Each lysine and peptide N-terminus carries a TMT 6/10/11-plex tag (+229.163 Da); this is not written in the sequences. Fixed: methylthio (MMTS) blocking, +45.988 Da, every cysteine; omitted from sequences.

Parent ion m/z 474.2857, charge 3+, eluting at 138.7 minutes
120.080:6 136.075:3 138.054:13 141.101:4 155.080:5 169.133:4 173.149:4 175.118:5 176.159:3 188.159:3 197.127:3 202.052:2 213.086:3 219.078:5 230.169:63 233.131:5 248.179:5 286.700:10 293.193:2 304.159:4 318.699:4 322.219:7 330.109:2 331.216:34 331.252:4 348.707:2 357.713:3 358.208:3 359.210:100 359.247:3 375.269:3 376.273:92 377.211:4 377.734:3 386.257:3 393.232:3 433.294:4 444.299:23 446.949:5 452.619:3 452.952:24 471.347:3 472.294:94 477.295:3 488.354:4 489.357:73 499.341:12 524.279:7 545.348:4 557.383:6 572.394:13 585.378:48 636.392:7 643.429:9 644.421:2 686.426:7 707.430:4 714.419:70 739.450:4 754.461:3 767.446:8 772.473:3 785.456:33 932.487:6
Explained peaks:
m/z 219.08: internal AM[+15.9949]
m/z 230.17: intact tag
m/z 286.70: y3-CH4SO++
m/z 318.70: y3++
m/z 331.22: a1+
m/z 359.21: b1+
m/z 359.25: y1-NH3+
m/z 376.27: y1+
m/z 444.30: a2+
m/z 452.95: precursor-CH4SO+++
m/z 471.35: y2-H2O+
m/z 472.29: b2+
m/z 489.36: y2+
m/z 557.38: a3+
m/z 572.39: y3-CH4SO+
m/z 585.38: b3+
m/z 636.39: y3+
m/z 643.43: y4-CH4SO+
m/z 686.43: a4+
m/z 707.43: y4+
m/z 714.42: b4+
m/z 767.45: b5-H2O+
m/z 772.47: y5-CH4SO+
m/z 785.46: b5+
m/z 932.49: b6+
Sequences that fit: {"EIIEAM[+15.9949]LK": "favoured, 75%", "ELIEAM[+15.9949]LK": "outside chance, 25%"}
These differ only by I and L, which have the same mass.
Observed mass: 1419.835 Da

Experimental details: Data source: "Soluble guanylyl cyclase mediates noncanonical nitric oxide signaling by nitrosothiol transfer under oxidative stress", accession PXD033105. The study's record names Mus musculus and Rattus norvegicus. The peptides come from proteins digested with trypsin. The measurements were made on Q Exactive HF.